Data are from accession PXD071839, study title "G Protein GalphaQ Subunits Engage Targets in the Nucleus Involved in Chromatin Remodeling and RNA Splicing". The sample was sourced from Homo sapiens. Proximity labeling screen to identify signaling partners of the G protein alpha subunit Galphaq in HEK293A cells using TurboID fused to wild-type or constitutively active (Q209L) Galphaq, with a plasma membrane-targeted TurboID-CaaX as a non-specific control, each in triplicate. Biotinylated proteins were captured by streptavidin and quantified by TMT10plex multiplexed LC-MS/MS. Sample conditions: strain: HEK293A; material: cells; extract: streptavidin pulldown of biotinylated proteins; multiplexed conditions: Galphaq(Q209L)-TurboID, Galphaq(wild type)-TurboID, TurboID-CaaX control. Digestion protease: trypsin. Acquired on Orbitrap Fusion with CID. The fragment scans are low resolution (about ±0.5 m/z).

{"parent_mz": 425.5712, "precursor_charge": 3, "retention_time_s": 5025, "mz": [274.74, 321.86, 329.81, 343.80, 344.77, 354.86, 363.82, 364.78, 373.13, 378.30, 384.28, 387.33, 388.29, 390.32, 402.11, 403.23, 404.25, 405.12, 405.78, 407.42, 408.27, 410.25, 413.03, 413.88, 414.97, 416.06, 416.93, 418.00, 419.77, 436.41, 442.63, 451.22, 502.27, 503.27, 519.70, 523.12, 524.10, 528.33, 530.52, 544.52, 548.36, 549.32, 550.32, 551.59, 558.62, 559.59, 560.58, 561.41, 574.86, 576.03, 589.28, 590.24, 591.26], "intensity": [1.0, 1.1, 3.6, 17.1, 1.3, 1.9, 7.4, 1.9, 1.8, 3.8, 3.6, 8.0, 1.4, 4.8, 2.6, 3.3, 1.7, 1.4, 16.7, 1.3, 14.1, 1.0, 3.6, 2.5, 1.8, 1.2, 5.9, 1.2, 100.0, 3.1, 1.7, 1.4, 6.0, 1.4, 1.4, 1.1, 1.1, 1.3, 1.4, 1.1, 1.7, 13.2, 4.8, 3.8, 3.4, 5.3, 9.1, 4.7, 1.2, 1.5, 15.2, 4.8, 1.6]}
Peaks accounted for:
419.77  p-H2O 3+
343.80  b(3) 2+
589.28  y(5)
408.27  a(1)
549.32  b(2)
387.33  b(4) 2+
363.82  y(6) 2+
550.32  b(2) 13C
590.24  y(5) 13C
403.23  y(3)
Assignment: (tmtpro)-MIHSVMPR
Match confidence: 0.98
Formula: C49[13C]7H96N14[15N]2O13S2
Calculated monoisotopic mass: 1273.6960 Da
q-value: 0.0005
Organism: Homo sapiens
Measured neutral mass: 1273.692 Da
Order not fixed by the main ion series: M1-I2, M6-R8